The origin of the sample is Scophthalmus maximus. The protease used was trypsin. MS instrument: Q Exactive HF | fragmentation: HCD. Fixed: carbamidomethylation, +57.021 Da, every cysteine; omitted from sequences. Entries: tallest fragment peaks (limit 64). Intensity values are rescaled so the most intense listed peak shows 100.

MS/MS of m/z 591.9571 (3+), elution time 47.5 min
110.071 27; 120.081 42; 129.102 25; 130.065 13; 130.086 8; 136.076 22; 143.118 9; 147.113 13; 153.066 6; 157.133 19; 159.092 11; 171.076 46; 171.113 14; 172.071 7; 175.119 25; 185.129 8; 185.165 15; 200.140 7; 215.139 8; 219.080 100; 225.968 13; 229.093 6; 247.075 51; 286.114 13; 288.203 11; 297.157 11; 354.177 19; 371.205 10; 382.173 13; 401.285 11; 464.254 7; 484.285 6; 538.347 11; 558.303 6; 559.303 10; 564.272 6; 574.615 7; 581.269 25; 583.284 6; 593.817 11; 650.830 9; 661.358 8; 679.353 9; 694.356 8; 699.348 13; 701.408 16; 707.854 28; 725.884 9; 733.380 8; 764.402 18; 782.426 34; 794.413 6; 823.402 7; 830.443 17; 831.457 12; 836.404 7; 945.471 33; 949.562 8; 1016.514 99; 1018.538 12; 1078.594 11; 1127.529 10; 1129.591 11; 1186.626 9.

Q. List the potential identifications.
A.
1. DMLGGNGIADEYHIIR [0.99]

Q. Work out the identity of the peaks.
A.
110.071	H immonium
136.076	Y immonium
143.118	internal-LG-CO
157.133	internal-IA-CO
171.113	internal-LG
172.071	internal-GN
175.119	y1
185.129	internal-IA
219.080	a2
229.093	internal-GGN
247.075	b2
286.114	internal-GGNG
288.203	y2
401.285	y3
538.347	y4
593.817	y10^2+
650.830	y11^2+
679.353	y12^2+
699.348	y13-NH3^2+
701.408	y5
707.854	y13^2+
764.402	y14^2+
830.443	y6
945.471	y7
1016.514	y8
1129.591	y9
1186.626	y10

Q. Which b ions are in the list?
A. b2.